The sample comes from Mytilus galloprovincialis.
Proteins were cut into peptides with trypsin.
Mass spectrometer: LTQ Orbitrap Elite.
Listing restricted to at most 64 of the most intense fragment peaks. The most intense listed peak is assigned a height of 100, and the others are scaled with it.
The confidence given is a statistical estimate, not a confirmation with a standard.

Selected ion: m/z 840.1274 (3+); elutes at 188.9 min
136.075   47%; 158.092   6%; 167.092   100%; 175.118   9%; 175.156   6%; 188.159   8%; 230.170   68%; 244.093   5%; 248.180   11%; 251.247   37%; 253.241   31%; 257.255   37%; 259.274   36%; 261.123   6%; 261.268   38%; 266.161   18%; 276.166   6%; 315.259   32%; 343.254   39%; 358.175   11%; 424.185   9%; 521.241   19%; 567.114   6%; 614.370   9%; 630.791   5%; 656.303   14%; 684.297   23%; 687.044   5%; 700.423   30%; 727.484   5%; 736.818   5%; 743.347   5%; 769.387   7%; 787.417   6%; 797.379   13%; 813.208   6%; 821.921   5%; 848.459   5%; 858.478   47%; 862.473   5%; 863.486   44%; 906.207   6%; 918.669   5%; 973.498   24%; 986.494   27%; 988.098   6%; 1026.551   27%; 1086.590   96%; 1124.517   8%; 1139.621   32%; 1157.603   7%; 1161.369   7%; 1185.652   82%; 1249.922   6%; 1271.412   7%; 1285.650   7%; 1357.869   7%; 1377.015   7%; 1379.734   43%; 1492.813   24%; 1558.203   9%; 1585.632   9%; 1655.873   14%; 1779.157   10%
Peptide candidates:
#1 (tmt)-IPPYYYLH(cam)VLDQNLNITR (90%)
PTMs: a TMT 6/10/11-plex tag on the N-terminus and carbamidomethylation on H8 | Calculated monoisotopic mass: 2517.3583 Da | Precursor error: +0.8 ppm | Matched intensity: 58% | Cleavages seen: 11 of 17 | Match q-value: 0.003 | Taxon: Mytilus galloprovincialis | Residues whose order the peaks leave open: P2-Y4, Q12-I16
Interpreted peaks:
m/z 1086.590: y9
m/z 1185.652: y10
m/z 230.170: cleaved tag
m/z 858.478: y7
m/z 136.075: imm. Y
m/z 863.486: b5
m/z 1379.734: y11
m/z 343.254: b1
m/z 1139.621: b7
m/z 315.259: a1
m/z 700.423: b4
m/z 1026.551: b6
m/z 973.498: y8
m/z 1492.813: y12
m/z 684.297: internal PPYYY
m/z 521.241: internal PPYY
m/z 1655.873: y13
m/z 797.379: internal PPYYYL
m/z 358.175: internal PPY
m/z 175.118: y1
m/z 424.185: internal PYY
m/z 158.092: y1-17
m/z 276.166: y2
m/z 261.123: internal PY
m/z 244.093: internal DQ